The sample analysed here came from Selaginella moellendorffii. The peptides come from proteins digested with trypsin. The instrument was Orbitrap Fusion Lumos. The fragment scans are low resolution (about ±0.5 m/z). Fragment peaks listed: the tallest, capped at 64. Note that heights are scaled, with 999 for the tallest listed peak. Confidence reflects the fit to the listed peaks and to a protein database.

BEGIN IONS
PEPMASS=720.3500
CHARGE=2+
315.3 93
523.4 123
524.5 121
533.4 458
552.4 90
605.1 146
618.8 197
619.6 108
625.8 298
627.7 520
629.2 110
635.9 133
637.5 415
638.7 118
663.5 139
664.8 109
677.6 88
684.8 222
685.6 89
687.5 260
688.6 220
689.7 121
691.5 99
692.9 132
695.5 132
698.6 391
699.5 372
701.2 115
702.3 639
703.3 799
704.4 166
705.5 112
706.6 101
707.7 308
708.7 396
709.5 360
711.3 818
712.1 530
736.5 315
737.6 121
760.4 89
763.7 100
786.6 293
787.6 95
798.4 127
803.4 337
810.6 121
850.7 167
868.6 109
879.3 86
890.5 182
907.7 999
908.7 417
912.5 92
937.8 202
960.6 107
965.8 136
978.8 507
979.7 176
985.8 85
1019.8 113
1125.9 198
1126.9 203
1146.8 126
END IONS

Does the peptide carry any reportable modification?
The answer is no.

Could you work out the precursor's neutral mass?
Subtract 1.00728 from the m/z and multiply the result by 2: 1438.685 Da.

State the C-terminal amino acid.
Lysine, written K.

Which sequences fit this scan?
GEQFAGNVNTQFK (confidence 0.99)

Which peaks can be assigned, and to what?
315.3 is b3 | 523.4 is y4 | 533.4 is b5 | 627.7 is y11 2+ | 637.5 is y5 | 638.7 is y5 isotope | 687.5 is b7-NH3 | 711.3 is parent-H2O 2+ | 736.5 is y6 | 737.6 is y6 isotope | 786.6 is b8-NH3 | 787.6 is b8-NH3 isotope | 803.4 is b8 | 850.7 is y7 | 907.7 is y8 | 908.7 is y8 isotope | 978.8 is y9 | 979.7 is y9 isotope | 1146.8 is b11

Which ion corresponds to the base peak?
m/z 907.7 represents y8, namely the last 8 residues (GNVNTQFK), charge 1+.